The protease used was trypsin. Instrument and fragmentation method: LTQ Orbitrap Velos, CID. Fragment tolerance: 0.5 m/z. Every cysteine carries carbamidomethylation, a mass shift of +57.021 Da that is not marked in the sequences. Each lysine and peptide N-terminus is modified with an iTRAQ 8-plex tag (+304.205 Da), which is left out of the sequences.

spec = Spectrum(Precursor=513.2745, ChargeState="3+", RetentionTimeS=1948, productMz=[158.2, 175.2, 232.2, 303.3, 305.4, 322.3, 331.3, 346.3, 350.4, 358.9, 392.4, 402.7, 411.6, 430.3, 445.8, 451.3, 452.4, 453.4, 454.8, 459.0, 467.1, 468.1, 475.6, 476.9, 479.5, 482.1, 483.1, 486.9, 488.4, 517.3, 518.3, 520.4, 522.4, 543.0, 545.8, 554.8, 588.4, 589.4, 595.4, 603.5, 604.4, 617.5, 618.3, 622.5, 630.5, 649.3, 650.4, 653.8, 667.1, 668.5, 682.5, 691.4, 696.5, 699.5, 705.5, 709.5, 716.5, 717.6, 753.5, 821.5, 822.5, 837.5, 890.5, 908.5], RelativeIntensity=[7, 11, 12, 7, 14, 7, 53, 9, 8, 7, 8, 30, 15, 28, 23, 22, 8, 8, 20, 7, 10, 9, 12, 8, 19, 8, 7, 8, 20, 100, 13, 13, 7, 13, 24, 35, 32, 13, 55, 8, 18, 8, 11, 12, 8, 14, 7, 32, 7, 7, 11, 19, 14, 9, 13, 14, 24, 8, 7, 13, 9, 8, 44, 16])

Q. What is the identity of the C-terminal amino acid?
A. It is arginine (R).

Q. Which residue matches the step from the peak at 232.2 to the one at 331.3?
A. The gap amounts to 99.1; the matching residue is valine (V) at residue mass 99.1.

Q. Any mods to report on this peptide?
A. No modification to report.

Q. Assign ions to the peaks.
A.
m/z 158.2: y1-NH3+
m/z 175.2: y1+
m/z 232.2: y2+
m/z 331.3: y3+
m/z 392.4: b1+
m/z 430.3: y4+
m/z 454.8: b6++
m/z 517.3: y5+
m/z 518.3: y5+ isotope
m/z 520.4: b2+
m/z 554.8: b8++
m/z 595.4: b9-H2O++
m/z 604.4: b9++
m/z 630.5: y6+
m/z 649.3: b3+
m/z 650.4: b3+ isotope
m/z 653.8: b10++
m/z 682.5: b11++
m/z 821.5: b5+
m/z 890.5: b6-H2O+
m/z 908.5: b6+

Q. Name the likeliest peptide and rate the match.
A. SQEGDSISVVGR (confident)

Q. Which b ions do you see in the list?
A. b1, b2, b3, b5, b6, b8, b9, b10 and b11.

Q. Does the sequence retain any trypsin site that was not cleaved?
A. Zero missed sites.